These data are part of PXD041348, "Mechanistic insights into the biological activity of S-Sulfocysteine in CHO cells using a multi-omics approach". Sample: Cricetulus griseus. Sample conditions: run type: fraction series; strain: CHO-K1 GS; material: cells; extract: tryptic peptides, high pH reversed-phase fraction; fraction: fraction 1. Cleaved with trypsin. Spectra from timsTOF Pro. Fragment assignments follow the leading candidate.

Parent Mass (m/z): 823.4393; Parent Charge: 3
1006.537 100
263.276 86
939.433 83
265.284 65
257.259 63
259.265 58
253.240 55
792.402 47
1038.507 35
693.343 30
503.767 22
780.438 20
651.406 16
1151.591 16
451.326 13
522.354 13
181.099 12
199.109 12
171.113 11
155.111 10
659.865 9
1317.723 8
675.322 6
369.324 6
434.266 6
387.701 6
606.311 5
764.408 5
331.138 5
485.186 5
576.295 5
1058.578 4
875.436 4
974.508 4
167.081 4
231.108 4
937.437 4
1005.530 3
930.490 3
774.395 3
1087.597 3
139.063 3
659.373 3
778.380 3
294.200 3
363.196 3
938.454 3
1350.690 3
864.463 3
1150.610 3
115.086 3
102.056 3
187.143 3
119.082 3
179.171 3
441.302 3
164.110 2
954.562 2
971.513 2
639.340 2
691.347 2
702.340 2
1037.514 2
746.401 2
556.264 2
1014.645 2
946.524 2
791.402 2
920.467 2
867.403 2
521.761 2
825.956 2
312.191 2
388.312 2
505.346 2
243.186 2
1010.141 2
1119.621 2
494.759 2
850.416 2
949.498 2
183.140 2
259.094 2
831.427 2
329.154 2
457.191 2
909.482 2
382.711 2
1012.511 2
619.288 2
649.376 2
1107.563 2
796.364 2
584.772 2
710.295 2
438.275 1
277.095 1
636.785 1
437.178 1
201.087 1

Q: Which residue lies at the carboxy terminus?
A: Lysine (K).

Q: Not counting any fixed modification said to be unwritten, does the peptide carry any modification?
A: Yes. Present: a TMTpro tag on the N-terminus, oxidation on M6 and a TMTpro tag on K17.

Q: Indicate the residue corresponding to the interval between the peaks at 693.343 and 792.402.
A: The two peaks differ by 99.059; this matches valine (V), residue mass 99.068.

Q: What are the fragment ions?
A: y1 (451.326) | y2 (522.354) | y3 (651.406) | y4 (780.438) | y5 (909.482) | y6 (1006.537) | y6 2+ (503.767) | y7 (1119.621) | y9 (1317.723) | y9 2+ (659.373) | b3 (606.311) | b4 (693.343) | b5 (792.402) | b6 (939.433) | b7 (1038.507) | b8 (1151.591) | y6-H2O 2+ (494.759) | b4-H2O (675.322) | b5-H2O (774.395) | b6-CH4SO (875.436) | b7-CH4SO (974.508) | b8-CH4SO (1087.597) | a5 (764.408) | int(PT-CO) (171.113) | int(PT) (199.109) | int(EA) (201.087) | int(EE) (259.094) | int(LPT) (312.191) | int(PEEE) (485.186) | imm. E (102.056)

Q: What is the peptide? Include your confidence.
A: (tmtpro)-EGDSVM(ox)VLPTIPEEEAK(tmtpro)
Posterior probability: 99%

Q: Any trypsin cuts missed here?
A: No.